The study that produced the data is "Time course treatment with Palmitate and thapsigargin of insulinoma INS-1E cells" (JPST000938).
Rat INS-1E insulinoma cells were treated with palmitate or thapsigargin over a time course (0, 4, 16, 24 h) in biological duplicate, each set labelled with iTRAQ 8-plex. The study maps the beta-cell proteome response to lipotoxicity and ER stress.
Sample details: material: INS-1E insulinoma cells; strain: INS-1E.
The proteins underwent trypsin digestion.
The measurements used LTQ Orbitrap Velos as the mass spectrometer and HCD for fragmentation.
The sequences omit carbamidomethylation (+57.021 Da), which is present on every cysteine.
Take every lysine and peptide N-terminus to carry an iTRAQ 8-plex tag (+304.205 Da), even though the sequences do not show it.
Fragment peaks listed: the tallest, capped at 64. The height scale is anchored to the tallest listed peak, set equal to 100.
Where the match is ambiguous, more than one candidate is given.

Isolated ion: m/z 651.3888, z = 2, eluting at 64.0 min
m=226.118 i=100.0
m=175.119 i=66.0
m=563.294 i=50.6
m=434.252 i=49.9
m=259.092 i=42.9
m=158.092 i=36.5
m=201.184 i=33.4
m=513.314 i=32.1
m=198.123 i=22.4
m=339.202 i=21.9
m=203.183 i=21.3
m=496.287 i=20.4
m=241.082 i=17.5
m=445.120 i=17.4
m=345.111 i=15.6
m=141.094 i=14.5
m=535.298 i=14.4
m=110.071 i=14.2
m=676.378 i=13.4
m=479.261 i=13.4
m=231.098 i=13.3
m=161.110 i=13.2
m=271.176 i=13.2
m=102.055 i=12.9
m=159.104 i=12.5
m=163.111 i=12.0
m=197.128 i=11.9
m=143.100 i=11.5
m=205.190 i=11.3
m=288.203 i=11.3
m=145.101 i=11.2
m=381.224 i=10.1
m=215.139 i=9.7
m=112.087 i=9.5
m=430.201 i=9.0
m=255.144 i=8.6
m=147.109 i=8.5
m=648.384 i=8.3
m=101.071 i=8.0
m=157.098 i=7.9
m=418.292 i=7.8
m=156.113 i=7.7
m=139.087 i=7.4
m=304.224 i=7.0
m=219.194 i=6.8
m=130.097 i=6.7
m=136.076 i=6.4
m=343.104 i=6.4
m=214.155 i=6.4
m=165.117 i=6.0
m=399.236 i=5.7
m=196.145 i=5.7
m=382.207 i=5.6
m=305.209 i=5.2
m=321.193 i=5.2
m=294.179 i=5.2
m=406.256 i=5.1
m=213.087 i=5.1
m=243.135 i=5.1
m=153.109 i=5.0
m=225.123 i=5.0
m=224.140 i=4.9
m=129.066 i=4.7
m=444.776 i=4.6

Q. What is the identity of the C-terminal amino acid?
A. Arginine, written R.

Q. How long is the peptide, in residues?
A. Its length is 8 residues.

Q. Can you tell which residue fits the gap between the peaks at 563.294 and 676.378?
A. The spacing of 113.084 matches leucine or isoleucine (L/I), whose residue mass is 113.084.

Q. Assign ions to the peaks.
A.
| m/z | ion |
|---|---|
| 175.119 | y1 |
| 288.203 | y2 |
| 513.314 | y4 |
| 434.252 | b1 |
| 563.294 | b2 |
| 676.378 | b3 |
| 158.092 | y1-NH3 |
| 271.176 | y2-NH3 |
| 399.236 | y3-NH3 |
| 496.287 | y4-NH3 |
| 406.256 | a1 |
| 535.298 | a2 |
| 648.384 | a3 |
| 339.202 | int(IPQ) |
| 101.071 | Q immonium |
| 102.055 | E immonium |
| 112.087 | R-NH3 immonium |
| 305.209 | tag ion |

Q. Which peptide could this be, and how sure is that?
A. {"EELIPQLR": "99%"}

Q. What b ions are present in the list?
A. b1, b2 and b3.